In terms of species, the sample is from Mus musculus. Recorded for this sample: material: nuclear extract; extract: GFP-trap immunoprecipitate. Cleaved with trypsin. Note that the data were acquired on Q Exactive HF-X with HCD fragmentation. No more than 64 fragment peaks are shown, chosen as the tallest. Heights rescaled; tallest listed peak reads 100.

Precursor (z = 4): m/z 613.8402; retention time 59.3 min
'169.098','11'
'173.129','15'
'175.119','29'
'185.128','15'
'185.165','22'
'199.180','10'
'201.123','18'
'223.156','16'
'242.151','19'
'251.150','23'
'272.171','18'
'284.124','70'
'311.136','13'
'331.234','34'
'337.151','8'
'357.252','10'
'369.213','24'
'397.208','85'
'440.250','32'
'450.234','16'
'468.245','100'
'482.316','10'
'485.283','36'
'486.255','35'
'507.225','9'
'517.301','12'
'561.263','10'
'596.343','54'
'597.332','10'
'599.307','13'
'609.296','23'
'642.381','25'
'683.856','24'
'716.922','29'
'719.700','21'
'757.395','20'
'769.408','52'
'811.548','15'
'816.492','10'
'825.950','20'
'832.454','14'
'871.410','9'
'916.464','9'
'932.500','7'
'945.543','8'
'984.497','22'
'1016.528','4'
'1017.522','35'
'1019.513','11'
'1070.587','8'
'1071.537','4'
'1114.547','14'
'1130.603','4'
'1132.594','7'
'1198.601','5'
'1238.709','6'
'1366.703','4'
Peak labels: y1 at 175.119; y8^2+ at 482.316; y13^2+ at 716.922; y15^2+ at 816.492; b2 at 251.150; b6 at 609.296; b22-18^2+ at 1130.603; a2 at 223.156
Rank 1: HLGVSDPDAKGSPIDVLHGLIRR (strong)
Modified residues: none
Molecular formula: C107H178N34O32
Theoretical neutral mass: 2451.3346 Da
Intensity explained: 12%
Bond coverage: 6 of 22
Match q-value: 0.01
Source protein: Widely-interspaced zinc finger motifs (Wiz, F6ZBR8)
Measured neutral mass: 2451.332 Da